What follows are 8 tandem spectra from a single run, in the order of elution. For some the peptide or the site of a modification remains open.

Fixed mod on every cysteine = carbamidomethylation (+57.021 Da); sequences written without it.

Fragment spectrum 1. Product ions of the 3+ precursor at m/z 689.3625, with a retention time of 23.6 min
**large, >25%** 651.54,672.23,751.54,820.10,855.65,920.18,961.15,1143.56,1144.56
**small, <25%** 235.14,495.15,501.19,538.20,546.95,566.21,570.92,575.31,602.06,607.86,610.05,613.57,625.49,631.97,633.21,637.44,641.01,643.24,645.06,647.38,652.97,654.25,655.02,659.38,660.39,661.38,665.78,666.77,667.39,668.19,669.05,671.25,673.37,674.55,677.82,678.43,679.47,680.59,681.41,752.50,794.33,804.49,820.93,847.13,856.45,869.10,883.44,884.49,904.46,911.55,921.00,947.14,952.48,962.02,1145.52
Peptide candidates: no reliable match

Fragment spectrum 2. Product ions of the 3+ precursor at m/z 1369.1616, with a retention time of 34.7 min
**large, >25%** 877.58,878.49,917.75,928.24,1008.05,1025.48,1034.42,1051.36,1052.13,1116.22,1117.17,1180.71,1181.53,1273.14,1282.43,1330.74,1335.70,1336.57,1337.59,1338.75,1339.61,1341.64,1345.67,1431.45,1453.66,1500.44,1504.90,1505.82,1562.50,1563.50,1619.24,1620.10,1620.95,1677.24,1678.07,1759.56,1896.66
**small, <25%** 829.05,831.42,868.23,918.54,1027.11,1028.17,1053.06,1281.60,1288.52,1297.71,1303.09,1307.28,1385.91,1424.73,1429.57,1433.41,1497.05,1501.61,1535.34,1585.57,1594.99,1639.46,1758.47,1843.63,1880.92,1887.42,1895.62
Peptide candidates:
#1 WQCDYDNDCGDNSDEESCTPRPCSESEFSCANGR at M+1 (confidence 0.50)
#2 WQCDYDNDCGDNSDEESCTPRPCSESEFSCAN[Deamidated]GR (confidence 0.25)
#3 WQCDYDNDCGDN[Deamidated]SDEESCTPRPCSESEFSCANGR (confidence 0.10)
#4 anything else (confidence 0.15)
Peak annotations (top candidate): 877.58 y(15)(2+); 1338.75 y(23)(2+); 1504.90 y(26)(2+); 1500.44 y(13); 1619.24 y(28)(2+); 1180.71 y(20)(2+); 1562.50 y(27)(2+); 1116.22 y(19)(2+); 1051.36 y(18)(2+); 1008.05 y(17)(2+); 1431.45 b(23)(2+); 1424.73 y(25)(2+); 1429.57 b(11); 868.23 b(6); 829.05 y(14)(2+); 1758.47 y(30)(2+); 1303.09 b(21)(2+); 1501.61 y(13) 13C; 1895.62 y(32)(2+); 1281.60 y(22)(2+)

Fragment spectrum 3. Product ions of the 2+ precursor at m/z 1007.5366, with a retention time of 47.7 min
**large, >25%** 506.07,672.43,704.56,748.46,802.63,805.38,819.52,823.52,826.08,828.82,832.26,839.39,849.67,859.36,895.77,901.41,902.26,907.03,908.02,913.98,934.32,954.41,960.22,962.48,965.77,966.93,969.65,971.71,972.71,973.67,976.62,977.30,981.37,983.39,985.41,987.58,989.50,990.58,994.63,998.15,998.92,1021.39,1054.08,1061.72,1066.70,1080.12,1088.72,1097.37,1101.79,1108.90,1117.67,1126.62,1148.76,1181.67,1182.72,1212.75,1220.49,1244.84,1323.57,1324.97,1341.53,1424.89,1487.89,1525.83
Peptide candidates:
#1 TSHYTNGAPLAVEPTLTIK at M+1 (confidence 0.50)
#2 anything else (confidence 0.50)
Peak annotations: 832.26 b(8); 1181.67 y(11); 971.71 y(9); 1212.75 b(12); 972.71 y(9) 13C; 998.15 parent-H2O(2+); 672.43 y(6); 704.56 b(6); 1341.53 b(13)

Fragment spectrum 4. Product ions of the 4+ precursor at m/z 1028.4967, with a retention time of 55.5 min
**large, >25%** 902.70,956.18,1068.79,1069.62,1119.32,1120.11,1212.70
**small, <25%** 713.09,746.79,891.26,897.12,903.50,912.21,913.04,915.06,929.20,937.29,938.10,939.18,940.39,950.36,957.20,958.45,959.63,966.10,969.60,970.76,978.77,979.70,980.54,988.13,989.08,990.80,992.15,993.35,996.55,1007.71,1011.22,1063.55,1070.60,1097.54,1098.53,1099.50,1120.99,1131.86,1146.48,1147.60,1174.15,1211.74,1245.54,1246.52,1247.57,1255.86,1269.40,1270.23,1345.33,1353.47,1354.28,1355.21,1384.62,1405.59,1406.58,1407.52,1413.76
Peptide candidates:
#1 AFQFVETHGEVCPANWTPESPTIKPSPTASKEYFEK at M+1 (confidence 0.60)
#2 anything else (confidence 0.40)
Peak annotations: 1068.79 y(19)(2+); 1119.32 y(20)(2+); 902.70 y(24)(3+); 1245.54 b(11); 989.08 y(26)(3+); 988.13 b(17)(2+); 1405.59 b(12); 1406.58 b(12) 13C; 1353.47 y(24)(2+); 1246.52 b(11) 13C; 1269.40 y(22)(2+); 912.21 y(16)(2+); 1146.48 b(10)

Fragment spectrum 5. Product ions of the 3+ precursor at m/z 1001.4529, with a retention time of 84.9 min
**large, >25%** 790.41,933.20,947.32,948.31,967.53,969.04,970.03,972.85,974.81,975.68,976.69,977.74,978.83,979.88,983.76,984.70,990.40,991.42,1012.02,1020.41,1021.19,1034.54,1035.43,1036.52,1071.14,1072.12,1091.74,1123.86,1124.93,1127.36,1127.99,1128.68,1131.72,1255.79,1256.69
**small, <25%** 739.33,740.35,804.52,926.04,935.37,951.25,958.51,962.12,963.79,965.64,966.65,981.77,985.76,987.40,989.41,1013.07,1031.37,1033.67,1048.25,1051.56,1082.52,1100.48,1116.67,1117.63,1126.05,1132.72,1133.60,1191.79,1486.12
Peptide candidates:
#1 FRDGLSAGCWVENCMDGVDIVMDNLK at M+1 (confidence 0.40)
#2 anything else (confidence 0.60)
Peak annotations: 947.32 y(8); 978.83 b(17)(2+); 948.31 y(8) 13C; 1127.99 y(19)(2+); 1191.79 b(21)(2+); 804.52 b(8)

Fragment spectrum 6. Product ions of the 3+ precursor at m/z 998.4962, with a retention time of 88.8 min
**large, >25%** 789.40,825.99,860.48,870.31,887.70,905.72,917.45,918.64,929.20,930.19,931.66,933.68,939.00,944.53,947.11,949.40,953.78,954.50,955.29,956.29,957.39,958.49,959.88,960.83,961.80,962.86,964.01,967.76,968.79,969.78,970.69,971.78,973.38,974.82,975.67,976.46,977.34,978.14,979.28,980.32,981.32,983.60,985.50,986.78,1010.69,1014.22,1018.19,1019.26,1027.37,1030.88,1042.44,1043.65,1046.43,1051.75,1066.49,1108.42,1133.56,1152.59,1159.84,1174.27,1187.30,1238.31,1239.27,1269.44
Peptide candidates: no confident match

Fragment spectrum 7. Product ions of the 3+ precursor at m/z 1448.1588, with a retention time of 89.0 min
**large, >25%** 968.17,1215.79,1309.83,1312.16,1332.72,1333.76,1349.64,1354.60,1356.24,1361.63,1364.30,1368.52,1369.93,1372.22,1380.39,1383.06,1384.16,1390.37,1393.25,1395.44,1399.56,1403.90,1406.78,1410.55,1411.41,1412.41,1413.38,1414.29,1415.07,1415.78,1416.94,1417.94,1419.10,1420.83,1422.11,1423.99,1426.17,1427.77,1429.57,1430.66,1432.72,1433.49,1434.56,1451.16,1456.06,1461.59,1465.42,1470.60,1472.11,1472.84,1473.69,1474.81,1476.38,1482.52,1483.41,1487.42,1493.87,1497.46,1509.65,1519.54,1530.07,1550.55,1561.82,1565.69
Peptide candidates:
#1 IKLAQTFQVLSTFMFVLTLLSLTYRPLLPSSQDTPSKR at M+2 (confidence 0.30)
#2 anything else (confidence 0.70)
Peak annotations: 1380.39 b(24)(2+); 1215.79 y(11)

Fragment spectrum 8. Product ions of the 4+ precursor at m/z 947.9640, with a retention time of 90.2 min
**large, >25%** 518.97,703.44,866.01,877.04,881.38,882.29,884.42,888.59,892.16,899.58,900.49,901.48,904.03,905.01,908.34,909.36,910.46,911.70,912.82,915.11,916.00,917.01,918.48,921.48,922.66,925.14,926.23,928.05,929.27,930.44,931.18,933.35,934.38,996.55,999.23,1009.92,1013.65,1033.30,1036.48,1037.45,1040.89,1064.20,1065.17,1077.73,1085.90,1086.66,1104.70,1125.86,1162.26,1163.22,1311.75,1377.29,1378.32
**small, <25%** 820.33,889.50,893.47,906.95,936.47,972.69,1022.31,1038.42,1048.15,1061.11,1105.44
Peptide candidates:
#1 LVLNKNPVNYFAEVEQMAFDPSN[Deamidated]MPPGIEPSPDK (confidence 0.15)
#2 LVLNKNPVNYFAEVEQMAFDPSNMPPGIEPSPDK at M+1 (confidence 0.10)
#3 LVLNKNPVNYFAEVEQ[Deamidated]MAFDPSNMPPGIEPSPDK (confidence 0.10)
#4 LVLN[Deamidated]KNPVNYFAEVEQMAFDPSNMPPGIEPSPDK (confidence 0.05)
#5 anything else (confidence 0.60)
Peak annotations (top candidate): 1036.48 y(10); 1377.29 b(24)(2+); 1037.45 y(10) 13C; 900.49 y(17)(2+); 1104.70 b(19)(2+); 1162.26 b(20)(2+); 1311.75 b(23)(2+); 866.01 b(15)(2+); 1022.31 b(18)-H2O(2+)

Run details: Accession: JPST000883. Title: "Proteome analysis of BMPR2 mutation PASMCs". The sample was taken from Mus musculus. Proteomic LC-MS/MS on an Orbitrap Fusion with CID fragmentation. Experimental condition: material: pulmonary artery smooth muscle cells; genotype: BMPR2 mutant, PERK conditional knockout; treatment: hypoxia. Digested with trypsin. What were the spectra measured on? Orbitrap Fusion ETD. Fragments were measured at unit resolution, so match them within 0.5 m/z.